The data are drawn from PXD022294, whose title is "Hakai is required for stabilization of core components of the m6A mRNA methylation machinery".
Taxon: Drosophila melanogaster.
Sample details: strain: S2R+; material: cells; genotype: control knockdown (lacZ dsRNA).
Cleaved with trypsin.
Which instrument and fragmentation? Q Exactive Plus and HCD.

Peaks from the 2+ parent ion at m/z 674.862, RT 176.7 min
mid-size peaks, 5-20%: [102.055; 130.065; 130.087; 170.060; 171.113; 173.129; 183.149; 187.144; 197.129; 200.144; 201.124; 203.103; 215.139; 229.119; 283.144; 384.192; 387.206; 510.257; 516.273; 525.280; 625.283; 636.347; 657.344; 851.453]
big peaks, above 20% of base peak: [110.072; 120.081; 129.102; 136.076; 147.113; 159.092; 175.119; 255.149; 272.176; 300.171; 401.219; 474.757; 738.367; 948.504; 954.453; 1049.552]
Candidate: WLTPIIDAYEK (99%)
Modified residues: none
Share of listed intensity explained: 68%
Cleavages seen: 7 of 10
Neutral mass: 1347.709 Da
Order not fixed by the main ion series: W1-L2, A8-E10
Peak annotations: {"102.055": "imm E", "129.102": "y1-H2O", "130.087": "y1-NH3", "136.076": "imm Y", "147.113": "y1", "159.092": "imm W", "187.144": "int. LT-CO", "197.129": "int. LT-H2O", "201.124": "int. ID-CO", "215.139": "int. LT", "229.119": "int. ID", "272.176": "a2", "300.171": "b2", "401.219": "b3", "474.757": "y8²⁺", "510.257": "y4", "516.273": "y9-H2O²⁺", "525.280": "y9²⁺", "625.283": "y5", "738.367": "y6", "851.453": "y7", "948.504": "y8", "1049.552": "y9"}